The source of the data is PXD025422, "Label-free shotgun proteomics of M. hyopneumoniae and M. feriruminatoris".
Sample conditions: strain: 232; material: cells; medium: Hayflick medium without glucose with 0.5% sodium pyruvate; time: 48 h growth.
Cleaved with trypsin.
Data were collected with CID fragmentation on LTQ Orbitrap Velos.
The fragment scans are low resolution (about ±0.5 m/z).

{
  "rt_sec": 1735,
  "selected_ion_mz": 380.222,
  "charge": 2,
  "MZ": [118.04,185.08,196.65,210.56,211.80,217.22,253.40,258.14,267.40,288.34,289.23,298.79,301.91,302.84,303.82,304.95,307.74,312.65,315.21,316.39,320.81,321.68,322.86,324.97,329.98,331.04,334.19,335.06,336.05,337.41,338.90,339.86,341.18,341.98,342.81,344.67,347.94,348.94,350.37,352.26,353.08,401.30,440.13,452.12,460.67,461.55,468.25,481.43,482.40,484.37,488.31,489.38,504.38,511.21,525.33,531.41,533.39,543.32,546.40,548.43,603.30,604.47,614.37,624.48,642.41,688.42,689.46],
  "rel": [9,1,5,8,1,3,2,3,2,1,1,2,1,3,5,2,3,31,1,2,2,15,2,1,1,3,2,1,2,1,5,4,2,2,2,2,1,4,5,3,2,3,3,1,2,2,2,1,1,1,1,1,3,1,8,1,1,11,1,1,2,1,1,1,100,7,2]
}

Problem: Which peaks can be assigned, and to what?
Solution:
- y(1)+ +V, 118.04
- y(2)+ +V, 217.22
- y(4)+ +PS, 401.30
- b(2)+ +RT, 258.14
- b(5)+ +TPS, 543.32
- b(6)+ +V, 642.41
- b(6)++, 321.68
- b(5)-H2O+, 525.33

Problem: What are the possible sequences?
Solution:
* RTTPSVV 99%

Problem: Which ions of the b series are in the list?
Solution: b2, b5 and b6.

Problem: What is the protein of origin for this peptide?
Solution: Chaperone protein DnaK (dnaK, Q49539, Mesomycoplasma hyopneumoniae), residues 36 to 42; the same sequence is also encoded elsewhere (other genes: 1).

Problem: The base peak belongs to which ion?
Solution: m/z 642.41 is identified as b(6)+, representing the first 6 residues (RTTPSV), charge 1+.